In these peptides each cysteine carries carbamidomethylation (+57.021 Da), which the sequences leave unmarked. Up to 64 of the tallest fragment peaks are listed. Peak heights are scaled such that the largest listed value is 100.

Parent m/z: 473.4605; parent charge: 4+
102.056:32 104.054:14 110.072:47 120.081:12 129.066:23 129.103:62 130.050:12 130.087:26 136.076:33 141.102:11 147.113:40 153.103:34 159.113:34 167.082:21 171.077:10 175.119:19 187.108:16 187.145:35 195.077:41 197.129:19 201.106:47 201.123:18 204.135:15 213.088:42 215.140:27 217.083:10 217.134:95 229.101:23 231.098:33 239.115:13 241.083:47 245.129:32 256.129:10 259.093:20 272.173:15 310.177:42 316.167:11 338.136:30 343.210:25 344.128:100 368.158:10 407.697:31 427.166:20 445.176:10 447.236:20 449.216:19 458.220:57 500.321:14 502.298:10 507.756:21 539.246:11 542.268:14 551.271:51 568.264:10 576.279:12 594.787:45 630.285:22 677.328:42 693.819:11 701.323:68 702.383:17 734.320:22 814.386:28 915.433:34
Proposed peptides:
#1 EEPMDTSSVTHTEHYK | confident, 99%
Chemical formula: C79H119N21O31S
Mass error: +1.4 ppm
Share of listed intensity explained: 61%
Bonds covered: 11 of 15
Taxon: Homo sapiens
Observed mass: 1889.813 Da
Fragment ions: 147.113 is y1, 310.177 is y2, 447.236 is y3, 576.279 is y4, 677.328 is y5, 814.386 is y6, 407.697 is y6²⁺, 915.433 is y7, 458.220 is y7²⁺, 507.756 is y8²⁺, 551.271 is y9²⁺, 594.787 is y10²⁺, 259.093 is b2, 129.103 is y1-H2O, 130.087 is y1-NH3, 449.216 is y7-H2O²⁺, 542.268 is y9-H2O²⁺, 693.819 is y12-H2O²⁺, 241.083 is b2-H2O, 338.136 is b3-H2O, 102.056 is a1, 231.098 is a2, 159.113 is internal SV-CO, 187.108 is internal SV, 201.106 is internal PM-CO, 201.123 is internal VT, 217.083 is internal DT, 229.101 is internal PM, 239.115 is internal TH, 344.128 is internal PMD, 368.158 is internal HTE, 445.176 is internal PMDT, 104.054 is M immonium, 110.072 is H immonium, 136.076 is Y immonium

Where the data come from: The sample was prepared from Homo sapiens. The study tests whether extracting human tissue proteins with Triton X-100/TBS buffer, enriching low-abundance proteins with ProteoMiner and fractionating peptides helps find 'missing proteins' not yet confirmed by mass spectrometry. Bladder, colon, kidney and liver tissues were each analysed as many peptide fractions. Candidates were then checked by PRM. The sample: material: bladder tissue; method: LC-MS/MS, Q Exactive HF. Fragmentation mode: HCD.